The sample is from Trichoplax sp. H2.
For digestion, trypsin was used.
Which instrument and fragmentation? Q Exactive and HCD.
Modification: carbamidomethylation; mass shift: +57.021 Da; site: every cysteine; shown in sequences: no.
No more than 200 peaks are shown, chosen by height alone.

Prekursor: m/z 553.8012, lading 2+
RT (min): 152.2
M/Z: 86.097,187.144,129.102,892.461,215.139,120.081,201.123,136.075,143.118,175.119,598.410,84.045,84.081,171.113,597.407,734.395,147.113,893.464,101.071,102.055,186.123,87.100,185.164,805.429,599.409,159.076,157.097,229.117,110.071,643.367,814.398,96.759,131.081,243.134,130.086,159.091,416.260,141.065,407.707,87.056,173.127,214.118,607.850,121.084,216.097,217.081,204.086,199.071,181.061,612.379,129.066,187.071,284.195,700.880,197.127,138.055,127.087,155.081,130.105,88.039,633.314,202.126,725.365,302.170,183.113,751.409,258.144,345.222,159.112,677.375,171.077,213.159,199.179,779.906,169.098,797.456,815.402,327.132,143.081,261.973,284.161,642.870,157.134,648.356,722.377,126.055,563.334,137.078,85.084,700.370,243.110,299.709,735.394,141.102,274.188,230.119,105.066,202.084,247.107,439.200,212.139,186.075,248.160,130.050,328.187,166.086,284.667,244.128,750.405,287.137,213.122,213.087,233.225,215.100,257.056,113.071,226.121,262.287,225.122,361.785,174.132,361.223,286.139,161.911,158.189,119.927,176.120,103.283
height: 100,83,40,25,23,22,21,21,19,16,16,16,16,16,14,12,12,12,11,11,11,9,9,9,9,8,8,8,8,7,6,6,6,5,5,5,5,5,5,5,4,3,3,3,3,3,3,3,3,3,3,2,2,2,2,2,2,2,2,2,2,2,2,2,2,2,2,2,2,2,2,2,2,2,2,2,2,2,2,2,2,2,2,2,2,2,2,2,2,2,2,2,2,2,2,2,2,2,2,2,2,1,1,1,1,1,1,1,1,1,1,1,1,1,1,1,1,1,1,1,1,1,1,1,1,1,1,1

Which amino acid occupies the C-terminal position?
Arginine, symbol R.

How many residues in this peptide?
Its length is 11 residues.

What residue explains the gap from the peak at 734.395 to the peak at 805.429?
Taking the difference yields 71.034, in agreement with alanine (A), residue mass 71.037.

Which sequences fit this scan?
TLSAGNFAGLR (0.99)

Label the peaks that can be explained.
86.097: imm(L/I)
187.144: a2
892.461: y9
215.139: b2
120.081: imm(F)
201.123: internal LS
143.118: internal GL-CO
175.119: y1
171.113: internal GL
734.395: y7
893.464: y9 isotope
101.071: internal AG-CO
87.100: imm(L/I) isotope
805.429: y8
159.076: internal SA
131.081: internal SA-CO
416.260: y4
141.065: internal SA-H2O
87.056: imm(N)
173.127: internal LS-CO
121.084: imm(F) isotope
216.097: internal SAG
129.066: internal AG
197.127: b2-H2O
202.126: internal LS isotope
302.170: b3
183.113: internal LS-H2O
345.222: y3
677.375: y6
284.161: b3-H2O
563.334: y5
243.110: internal AGN
735.394: y7 isotope
174.132: internal LS-CO isotope
176.120: y1 isotope

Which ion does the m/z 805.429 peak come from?
The signal at m/z 805.429 corresponds to y8, namely the last 8 residues (AGNFAGLR), charge 1+.

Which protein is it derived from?
LIM zinc-binding domain-containing protein (TRIADDRAFT_9099, B3SAW7, Trichoplax adhaerens), residues 38 to 48.

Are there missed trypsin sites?
None present.

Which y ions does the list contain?
y1, y3, y4, y5, y6, y7, y8 and y9.